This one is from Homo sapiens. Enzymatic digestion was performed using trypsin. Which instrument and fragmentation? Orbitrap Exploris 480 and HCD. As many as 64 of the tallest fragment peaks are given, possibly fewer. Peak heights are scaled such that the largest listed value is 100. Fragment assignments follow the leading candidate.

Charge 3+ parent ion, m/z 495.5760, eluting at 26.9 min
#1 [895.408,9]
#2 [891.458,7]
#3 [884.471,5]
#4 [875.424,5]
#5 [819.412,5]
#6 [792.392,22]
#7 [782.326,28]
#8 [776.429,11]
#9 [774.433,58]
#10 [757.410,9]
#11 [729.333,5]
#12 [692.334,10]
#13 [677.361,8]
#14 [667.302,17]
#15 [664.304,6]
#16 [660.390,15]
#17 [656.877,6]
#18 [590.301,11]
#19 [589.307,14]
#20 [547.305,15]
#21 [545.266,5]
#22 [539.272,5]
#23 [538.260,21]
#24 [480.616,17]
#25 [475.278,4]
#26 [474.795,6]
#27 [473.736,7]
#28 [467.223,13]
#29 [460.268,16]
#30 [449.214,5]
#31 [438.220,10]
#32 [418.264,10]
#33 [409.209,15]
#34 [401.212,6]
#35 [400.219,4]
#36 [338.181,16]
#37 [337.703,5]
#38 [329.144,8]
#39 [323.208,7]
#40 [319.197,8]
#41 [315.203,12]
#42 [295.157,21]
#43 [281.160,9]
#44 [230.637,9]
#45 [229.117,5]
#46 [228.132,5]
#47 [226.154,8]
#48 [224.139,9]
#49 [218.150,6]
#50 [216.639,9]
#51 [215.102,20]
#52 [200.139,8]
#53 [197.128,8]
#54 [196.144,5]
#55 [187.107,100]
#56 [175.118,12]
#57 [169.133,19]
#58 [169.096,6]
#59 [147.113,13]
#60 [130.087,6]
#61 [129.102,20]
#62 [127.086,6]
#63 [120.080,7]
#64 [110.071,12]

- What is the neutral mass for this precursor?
  The expression (m/z − 1.00728) × 3 evaluates to 1483.706 Da.

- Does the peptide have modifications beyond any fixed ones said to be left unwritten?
  Yes, namely cyclisation to pyroglutamate on the N-terminus.

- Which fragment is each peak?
  y6: 782.33
y4: 538.26
y5: 667.30
y2: 338.18
y3: 467.22
y1: 175.12
immonium H: 110.07
y7: 895.41
a2: 197.13
y3-18: 449.21

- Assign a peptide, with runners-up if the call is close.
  {"(-17.03)-QLVHELDEAEYR": 0.90}

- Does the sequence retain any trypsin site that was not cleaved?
  No missed cleavages.

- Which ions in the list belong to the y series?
  y1, y2, y3, y4, y5, y6 and y7.